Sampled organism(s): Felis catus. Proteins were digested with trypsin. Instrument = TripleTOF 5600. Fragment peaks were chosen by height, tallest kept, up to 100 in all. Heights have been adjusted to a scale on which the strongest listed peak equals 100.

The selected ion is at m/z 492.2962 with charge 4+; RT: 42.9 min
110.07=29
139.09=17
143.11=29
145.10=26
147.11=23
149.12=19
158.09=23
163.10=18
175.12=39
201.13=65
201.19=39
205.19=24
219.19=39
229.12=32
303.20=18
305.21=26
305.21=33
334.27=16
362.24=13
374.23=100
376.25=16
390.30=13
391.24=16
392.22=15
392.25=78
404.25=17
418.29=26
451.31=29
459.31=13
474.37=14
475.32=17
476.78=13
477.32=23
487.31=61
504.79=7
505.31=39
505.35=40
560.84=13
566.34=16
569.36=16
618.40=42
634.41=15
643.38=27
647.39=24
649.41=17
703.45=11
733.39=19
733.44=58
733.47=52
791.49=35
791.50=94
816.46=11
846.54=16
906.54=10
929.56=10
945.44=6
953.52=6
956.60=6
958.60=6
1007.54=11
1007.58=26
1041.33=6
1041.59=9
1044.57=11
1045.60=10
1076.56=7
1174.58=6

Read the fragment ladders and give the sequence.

The neutral mass calculated from the precursor m/z 492.2962 and charge 4+ is 1965.156 Da.

In the y series, reading runs from the C-terminus and begins at water plus a proton (19.018):
y1 175.12: +156.10 = R
y? 791.50: +616.38 = residues not identified by this step
y? 906.54: +115.04 = D
y? 1007.58: +101.04 = T
Subtract the last y ion from the whole peptide (MH+): 958.58 = residues not identified by this step

b ladder, starting at 1.007 for a proton, read from the N-terminus:
b1 392.25: +391.24 = S with the terminal +304.21
b3 618.40: +226.15 = perhaps L/I + L/I
b4 733.44: +115.04 = D

Joining the ladders at b 733.44 and y 1007.58: 226.15 = perhaps L/I + L/I

Together the steps give (itraq8)-S[226.15 Da]D[226.15 Da]TD[616.38 Da]R, with each open stretch written as its mass.

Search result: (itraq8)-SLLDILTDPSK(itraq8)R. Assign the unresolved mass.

- LL: calculated 226.168, observed 226.15
- IL: calculated 226.168, observed 226.15
- PSK(itraq8): calculated 616.385, observed 616.38
The peptide's calculated mass is 1965.172 Da.

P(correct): 0.99
Annotation: y1 175.12, y4 791.50, y5 906.54, y6 1007.58, y7^2+ 560.84, y7^3+ 374.23, b1 392.25, b3 618.40, b4 733.44, b2-18 487.31